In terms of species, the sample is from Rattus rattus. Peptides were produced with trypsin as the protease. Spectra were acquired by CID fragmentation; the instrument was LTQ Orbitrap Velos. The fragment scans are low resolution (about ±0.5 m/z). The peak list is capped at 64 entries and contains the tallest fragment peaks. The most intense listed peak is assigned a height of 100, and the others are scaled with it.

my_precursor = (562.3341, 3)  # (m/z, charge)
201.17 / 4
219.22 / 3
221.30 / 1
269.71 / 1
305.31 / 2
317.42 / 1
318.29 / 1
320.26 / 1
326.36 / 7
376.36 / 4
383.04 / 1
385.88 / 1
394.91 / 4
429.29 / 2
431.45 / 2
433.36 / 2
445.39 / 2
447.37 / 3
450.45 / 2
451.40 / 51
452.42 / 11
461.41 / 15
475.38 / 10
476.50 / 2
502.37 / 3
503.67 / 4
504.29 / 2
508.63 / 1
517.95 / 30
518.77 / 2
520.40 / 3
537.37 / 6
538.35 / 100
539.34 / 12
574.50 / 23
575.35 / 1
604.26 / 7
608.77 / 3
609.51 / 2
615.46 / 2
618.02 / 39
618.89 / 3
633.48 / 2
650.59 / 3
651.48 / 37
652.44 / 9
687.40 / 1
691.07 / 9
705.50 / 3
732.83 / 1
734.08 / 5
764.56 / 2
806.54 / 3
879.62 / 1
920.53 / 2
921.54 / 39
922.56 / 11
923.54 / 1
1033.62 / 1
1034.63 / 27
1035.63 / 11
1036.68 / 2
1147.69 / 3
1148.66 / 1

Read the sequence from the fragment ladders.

Precursor (3+) at m/z 562.3341: neutral mass 1683.980 Da.

y series (read from the C-terminus; start 19.018, water plus a proton):
y1 451.40: +432.38 = K(+304.21)
y2 538.35: +86.95 = S
y3 651.48: +113.13 = L/I
y4 764.56: +113.08 = L/I
y5 879.62: +115.06 = D
Final y -> MH+: 805.37 = residues not identified by this step

Stepping through the b ions from the N-terminus, beginning from a proton (1.007):
b1 376.36: +375.35 = A with the terminal +304.21
b2 475.38: +99.02 = V
b4 705.50: +230.12 = a gap, perhaps D + D, or E + T, or M + V
b5 806.54: +101.04 = T
b6 921.54: +115.00 = D
b7 1034.63: +113.09 = L/I
b8 1147.69: +113.06 = L/I
Step from the last b ion to MH+ less water: 519.29 = a gap, perhaps K(+304.21) + S

Partial sequence: [+304.2054]-AV[gap 230.12]TDLLSK[+304.2054]. I and L are not distinguished.

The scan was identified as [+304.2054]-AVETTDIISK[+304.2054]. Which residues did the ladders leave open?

230.12 = ET (calculated 230.090)
Calculated mass 1683.987 Da; observed 1683.980 Da.

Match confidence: confident, 99%
Identified fragments: 326.36 = y3++; 376.36 = b1+; 394.91 = b5-H2O++; 447.37 = a2+; 451.40 = y1+; 452.42 = y1+ isotope; 461.41 = b6++; 475.38 = b2+; 476.50 = b2+ isotope; 517.95 = b7++; 520.40 = y2-H2O+; 538.35 = y2+; 539.34 = y2+ isotope; 574.50 = b8++; 618.02 = b9++; 633.48 = y3-H2O+; 651.48 = y3+; 652.44 = y3+ isotope; 705.50 = b4+; 764.56 = y4+; 806.54 = b5+; 879.62 = y5+; 921.54 = b6+; 922.56 = b6+ isotope; 1034.63 = b7+; 1035.63 = b7+ isotope; 1147.69 = b8+; 1148.66 = b8+ isotope